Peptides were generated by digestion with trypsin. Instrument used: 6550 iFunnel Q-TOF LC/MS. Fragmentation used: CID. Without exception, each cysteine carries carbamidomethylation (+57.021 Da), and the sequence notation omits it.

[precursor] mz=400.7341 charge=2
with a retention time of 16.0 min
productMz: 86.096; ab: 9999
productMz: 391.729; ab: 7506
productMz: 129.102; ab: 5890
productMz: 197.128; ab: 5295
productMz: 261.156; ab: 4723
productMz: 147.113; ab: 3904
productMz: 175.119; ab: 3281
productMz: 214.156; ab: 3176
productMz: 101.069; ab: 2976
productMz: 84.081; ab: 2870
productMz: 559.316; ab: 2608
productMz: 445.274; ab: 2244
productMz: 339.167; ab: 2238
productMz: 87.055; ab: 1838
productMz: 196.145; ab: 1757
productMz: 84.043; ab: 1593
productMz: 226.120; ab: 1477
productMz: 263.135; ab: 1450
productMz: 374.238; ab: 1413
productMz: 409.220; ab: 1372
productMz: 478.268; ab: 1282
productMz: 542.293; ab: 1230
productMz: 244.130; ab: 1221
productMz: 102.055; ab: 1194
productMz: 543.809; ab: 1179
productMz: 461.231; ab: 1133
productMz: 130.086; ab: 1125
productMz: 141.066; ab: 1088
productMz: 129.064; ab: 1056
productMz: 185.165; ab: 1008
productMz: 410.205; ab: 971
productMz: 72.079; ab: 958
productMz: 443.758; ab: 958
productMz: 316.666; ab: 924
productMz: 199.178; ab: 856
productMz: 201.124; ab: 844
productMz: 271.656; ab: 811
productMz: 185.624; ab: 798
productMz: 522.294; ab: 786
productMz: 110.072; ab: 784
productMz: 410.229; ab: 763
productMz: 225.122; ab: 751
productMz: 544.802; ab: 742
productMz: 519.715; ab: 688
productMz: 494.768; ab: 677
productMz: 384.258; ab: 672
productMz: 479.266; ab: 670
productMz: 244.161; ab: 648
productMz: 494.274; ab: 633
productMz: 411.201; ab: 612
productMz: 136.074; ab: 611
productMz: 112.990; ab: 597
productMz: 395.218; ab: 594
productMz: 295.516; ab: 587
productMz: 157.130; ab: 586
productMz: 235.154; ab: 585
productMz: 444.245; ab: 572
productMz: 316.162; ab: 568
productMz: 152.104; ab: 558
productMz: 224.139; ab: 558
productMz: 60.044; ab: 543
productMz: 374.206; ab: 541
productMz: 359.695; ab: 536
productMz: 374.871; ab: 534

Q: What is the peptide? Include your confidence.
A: QLNALNK (near certain, 99%)

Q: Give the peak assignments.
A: 147.113 y1, 261.156 y2, 374.238 y3, 445.274 y4, 559.316 y5, 129.102 y1-H2O, 130.086 y1-NH3, 244.130 y2-NH3, 542.293 y5-NH3, 224.139 b2-H2O, 225.122 b2-NH3, 339.167 b3-NH3, 409.220 b4-H2O, 410.205 b4-NH3, 522.294 b5-H2O, 101.069 a1, 214.156 a2, 391.729 prec-H2O^2, 84.043 imm Q-NH3, 84.081 imm K-NH3, 86.096 imm L/I, 87.055 imm N

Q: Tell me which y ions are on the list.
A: y1, y2, y3, y4 and y5.